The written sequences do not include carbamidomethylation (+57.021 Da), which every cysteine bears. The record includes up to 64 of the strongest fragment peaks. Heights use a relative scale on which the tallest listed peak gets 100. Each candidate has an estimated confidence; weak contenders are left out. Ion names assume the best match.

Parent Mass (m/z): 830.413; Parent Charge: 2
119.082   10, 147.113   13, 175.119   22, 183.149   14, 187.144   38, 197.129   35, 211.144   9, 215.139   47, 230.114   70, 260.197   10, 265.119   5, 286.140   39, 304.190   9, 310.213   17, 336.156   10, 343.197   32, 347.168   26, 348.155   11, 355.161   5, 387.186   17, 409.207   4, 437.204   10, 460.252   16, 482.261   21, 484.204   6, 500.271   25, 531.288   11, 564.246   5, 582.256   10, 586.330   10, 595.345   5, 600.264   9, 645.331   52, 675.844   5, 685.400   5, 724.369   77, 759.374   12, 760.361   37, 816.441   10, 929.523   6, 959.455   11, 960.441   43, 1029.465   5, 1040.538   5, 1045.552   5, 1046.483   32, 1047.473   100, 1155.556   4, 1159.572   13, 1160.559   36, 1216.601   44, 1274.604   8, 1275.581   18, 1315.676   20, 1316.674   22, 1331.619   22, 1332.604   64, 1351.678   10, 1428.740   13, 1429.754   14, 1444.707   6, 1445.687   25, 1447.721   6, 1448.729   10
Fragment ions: y1 175.119, y3 347.168, y4 460.252, y5 531.288, y6 645.331, y7 760.361, y9 960.441, y10 1047.473, y11 1160.559, y12 1275.581, y13 1332.604, y14 1445.687, b2 215.139, b5 500.271, y10-H2O 1029.465, b2-H2O 197.129, b3-H2O 310.213, b5-H2O 482.261, b6-H2O 595.345, a2 187.144, int LGD 286.140, int TLGD 387.186
Peptide call: ITLGDLSEAN(deam)NALGDR (98%)
Elemental formula: C68H114N20O28; Protein: Slr1342 protein (slr1342, P74079); Residues: 180-195; Residues the ladder does not order: I1-T2, E8-A9, G14-D15

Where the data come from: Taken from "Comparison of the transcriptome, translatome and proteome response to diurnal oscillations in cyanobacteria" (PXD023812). The sample was prepared from Synechocystis sp. PCC 6803 substr. GT-I. Sample conditions: strain: PCC 6803 substrain GT-I; material: cells; medium: BG-11; setting: turbidostat photobioreactor, artificial day-night light regime, 7% CO2. Peptides were generated by digestion with trypsin. Instrument: Q Exactive HF (fragmentation by HCD).